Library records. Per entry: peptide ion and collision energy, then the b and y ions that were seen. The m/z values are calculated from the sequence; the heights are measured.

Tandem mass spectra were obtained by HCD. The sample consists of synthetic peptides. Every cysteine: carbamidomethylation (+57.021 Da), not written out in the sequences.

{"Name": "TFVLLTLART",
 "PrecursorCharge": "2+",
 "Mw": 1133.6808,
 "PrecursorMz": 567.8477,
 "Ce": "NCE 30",
 "peakList": [[120.066,80,"y1"],[249.123,999,"b2"],[276.167,40,"y2"],[347.204,120,"y3"],[348.192,519,"b3"],[460.288,170,"y4"],[461.276,150,"b4"],[561.336,669,"y5"],[574.360,30,"b5"],[674.420,729,"y6"],[787.504,799,"y7"],[788.492,260,"b7"],[886.572,649,"y8"]]}

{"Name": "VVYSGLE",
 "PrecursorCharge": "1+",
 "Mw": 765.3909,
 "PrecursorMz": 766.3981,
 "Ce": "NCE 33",
 "peakList": [[148.060,400,"y1"],[199.144,999,"b2"],[261.145,430,"y2"],[318.166,160,"y3"],[362.207,240,"b3"],[405.198,280,"y4"],[449.239,100,"b4"],[506.261,150,"b5"],[568.261,200,"y5"],[619.345,40,"b6"]]}

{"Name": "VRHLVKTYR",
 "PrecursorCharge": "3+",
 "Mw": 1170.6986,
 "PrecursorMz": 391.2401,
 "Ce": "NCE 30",
 "peakList": [[175.119,280,"y1"],[197.121,80,"b3++"],[253.664,160,"b4++"],[256.177,130,"b2"],[284.166,120,"y4++"],[303.198,40,"b5++"],[333.700,40,"y5++"],[338.182,170,"y2"],[367.245,20,"b6++"],[390.242,30,"y6++"],[393.236,819,"b3"],[417.769,40,"b7++"],[439.230,849,"y3"],[458.772,50,"y7++"],[506.320,649,"b4"],[536.822,40,"y8++"],[567.325,999,"y4"],[605.388,310,"b5"],[666.393,250,"y5"],[733.483,20,"b6"],[779.477,20,"y6"]]}